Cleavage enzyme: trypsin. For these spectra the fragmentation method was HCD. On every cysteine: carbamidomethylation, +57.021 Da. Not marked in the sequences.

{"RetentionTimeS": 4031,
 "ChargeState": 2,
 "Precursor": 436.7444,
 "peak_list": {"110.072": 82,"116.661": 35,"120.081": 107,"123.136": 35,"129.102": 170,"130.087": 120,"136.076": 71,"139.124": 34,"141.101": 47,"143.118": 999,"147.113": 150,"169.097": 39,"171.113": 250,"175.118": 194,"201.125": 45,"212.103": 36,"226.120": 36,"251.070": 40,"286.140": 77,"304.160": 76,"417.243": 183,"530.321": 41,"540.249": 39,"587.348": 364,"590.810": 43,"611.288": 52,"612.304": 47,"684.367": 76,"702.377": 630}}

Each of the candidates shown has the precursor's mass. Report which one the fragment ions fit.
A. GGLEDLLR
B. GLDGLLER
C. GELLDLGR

Which one? B, GLDGLLER. Series b and y, matched ions: 1 for A, 8 for B and 1 for C.

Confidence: confident, 99%
Matched peaks: a2 = 143.118, y6 = 702.377, y5 = 587.348, b2 = 171.113, y1 = 175.118, y3 = 417.243, b3 = 286.140, y2 = 304.160, y6-H2O = 684.367, y4 = 530.321